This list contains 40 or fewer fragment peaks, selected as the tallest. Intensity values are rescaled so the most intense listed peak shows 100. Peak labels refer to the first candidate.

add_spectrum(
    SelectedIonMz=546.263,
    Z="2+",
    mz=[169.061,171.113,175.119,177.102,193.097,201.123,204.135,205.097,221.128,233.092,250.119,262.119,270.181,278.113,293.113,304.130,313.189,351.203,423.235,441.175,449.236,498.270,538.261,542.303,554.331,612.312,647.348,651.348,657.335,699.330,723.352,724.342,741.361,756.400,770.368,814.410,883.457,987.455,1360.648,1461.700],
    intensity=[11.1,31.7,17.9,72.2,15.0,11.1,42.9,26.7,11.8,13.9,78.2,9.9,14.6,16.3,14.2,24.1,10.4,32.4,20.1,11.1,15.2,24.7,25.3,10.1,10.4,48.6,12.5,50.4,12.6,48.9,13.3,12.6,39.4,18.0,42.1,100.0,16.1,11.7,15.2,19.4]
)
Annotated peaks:
mz,ion
175.119,y1+
423.235,y3+
538.261,y4+
651.348,y5+
814.410,y6+
278.113,b2+
441.175,b3+
250.119,a2+
Likeliest peptide: NYYLDTFR
Posterior probability: 99%
Share of listed intensity explained: 31%
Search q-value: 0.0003
Neutral mass: 1090.511 Da

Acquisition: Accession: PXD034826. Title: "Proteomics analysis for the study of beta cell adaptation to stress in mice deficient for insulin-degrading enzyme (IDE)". Species sampled: Mus musculus. Conditions of this sample: strain: NOD; material: pancreatic islets. Peptides were generated by digestion with trypsin. Instrument of acquisition: timsTOF. Fragment m/z values are singly charged equivalents where a charge could be assigned, and as recorded otherwise.